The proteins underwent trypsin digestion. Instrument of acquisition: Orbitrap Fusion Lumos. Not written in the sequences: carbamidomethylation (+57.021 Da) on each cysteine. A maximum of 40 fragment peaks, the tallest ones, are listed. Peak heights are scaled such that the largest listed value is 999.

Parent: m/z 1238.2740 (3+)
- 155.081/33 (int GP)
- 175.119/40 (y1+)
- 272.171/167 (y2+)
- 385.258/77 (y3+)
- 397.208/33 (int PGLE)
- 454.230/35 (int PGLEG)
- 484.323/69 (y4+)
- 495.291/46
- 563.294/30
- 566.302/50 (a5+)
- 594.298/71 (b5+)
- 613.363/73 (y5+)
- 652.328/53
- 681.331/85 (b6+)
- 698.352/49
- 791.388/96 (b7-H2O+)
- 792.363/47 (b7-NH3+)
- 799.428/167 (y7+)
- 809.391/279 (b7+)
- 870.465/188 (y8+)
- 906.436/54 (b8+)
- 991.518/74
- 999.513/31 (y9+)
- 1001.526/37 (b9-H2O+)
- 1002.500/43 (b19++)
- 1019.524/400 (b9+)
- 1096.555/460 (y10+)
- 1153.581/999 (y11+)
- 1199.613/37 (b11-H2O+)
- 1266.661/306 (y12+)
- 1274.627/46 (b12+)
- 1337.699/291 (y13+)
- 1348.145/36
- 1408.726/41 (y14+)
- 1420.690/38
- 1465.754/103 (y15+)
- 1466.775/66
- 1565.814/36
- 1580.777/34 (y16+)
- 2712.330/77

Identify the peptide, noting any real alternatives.
LSQQHSQPLPTGPGLEGFEEDGAALGPEAGEEVLPR - 99%

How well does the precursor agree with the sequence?
Calculated m/z 1238.2745 implies an error of -0.4 ppm.

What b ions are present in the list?
b5, b6, b7, b8, b9, b12 and b19.